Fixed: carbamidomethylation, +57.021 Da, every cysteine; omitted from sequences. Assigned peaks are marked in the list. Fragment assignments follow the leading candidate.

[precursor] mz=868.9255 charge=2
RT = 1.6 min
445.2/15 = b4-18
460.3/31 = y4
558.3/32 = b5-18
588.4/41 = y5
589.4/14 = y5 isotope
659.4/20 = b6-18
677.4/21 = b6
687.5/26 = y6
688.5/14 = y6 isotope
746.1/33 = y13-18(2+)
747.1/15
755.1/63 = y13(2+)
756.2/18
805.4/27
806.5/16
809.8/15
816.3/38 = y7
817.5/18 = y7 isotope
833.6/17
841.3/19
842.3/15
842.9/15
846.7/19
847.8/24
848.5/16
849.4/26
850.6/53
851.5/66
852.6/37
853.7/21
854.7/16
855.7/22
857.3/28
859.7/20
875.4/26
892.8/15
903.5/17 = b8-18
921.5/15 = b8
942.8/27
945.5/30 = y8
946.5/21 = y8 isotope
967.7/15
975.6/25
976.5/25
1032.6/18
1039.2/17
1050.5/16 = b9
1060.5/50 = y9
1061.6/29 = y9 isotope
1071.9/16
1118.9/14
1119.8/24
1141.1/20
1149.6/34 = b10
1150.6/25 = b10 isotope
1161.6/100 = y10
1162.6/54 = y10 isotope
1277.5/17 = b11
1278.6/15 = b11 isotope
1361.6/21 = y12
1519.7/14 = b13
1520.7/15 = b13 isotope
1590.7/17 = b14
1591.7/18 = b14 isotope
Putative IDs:
1. DIFSLTN[Deamidated]EEVQELAK, 95%
Modified residues: deamidation on N7
Monoisotopic mass: 1735.8516 Da
Precursor mass error: -8.7 ppm
Cleavages seen: 11 of 14
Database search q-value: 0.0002
Observed mass: 1735.836 Da
Order not shown by the fragments: D1-I2, S4-L5, E12-L13

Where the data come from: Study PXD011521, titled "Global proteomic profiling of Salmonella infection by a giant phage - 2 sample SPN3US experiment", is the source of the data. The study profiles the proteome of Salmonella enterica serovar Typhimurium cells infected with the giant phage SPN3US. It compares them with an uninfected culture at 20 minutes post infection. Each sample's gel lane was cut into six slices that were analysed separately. Proteolysis: trypsin. The spectra were recorded on LTQ Orbitrap Velos. Fragments were measured at unit resolution, so match them within 0.5 m/z.